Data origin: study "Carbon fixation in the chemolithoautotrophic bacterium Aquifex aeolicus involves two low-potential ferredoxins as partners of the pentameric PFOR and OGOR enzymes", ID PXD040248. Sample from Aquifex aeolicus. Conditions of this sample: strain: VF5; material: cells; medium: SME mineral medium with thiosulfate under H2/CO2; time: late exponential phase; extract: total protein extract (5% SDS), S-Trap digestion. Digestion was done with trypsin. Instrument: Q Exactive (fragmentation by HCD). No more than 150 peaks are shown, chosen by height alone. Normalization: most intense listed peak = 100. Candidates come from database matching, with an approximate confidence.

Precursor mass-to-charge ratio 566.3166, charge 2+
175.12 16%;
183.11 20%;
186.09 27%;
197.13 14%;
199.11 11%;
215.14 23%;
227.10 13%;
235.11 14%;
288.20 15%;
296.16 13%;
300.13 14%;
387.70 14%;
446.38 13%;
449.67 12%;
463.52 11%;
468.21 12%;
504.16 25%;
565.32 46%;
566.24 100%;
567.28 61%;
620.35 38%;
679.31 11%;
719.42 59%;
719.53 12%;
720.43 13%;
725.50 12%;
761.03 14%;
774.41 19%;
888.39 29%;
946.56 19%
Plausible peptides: {"GQNIVGYKPR": "99%"}
Calculated monoisotopic mass: 1130.6196 Da
Precursor error: -0.9 ppm
Bonds covered: 5 of 9
Source protein: Pyruvate carboxylase c-terminal domain (pycA, O67484)
Species: Aquifex aeolicus
Peak labels: 719.42 y6; 620.35 y5; 186.09 b2; 946.56 y8; 175.12 y1; 300.13 b3; 720.43 y6 isotope